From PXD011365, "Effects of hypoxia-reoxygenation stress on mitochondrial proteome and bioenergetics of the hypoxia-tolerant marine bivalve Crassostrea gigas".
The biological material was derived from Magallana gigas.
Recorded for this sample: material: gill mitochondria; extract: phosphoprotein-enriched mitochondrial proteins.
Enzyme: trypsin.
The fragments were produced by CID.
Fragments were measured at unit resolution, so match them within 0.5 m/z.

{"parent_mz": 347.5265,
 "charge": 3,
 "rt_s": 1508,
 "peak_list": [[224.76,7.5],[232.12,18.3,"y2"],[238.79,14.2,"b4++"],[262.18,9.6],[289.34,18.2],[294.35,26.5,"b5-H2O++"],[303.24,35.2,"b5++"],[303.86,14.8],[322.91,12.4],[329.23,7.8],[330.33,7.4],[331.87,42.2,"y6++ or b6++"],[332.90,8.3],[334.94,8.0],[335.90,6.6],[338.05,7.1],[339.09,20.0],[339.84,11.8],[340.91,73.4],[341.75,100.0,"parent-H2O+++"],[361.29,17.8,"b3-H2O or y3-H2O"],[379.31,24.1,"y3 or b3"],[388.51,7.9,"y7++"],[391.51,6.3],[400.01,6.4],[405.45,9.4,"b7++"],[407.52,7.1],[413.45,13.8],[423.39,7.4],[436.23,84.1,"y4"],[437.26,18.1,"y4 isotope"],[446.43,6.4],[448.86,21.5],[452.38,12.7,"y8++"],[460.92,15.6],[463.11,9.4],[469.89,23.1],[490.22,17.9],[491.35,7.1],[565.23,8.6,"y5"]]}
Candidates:
1. HKLPEGFGR: 0.99
Modified residues: none
Chemical formula: C47H73N15O12
Calculated mass: 1039.5563 Da
Precursor mass error: +1.3 ppm
Bonds covered: 5 of 8
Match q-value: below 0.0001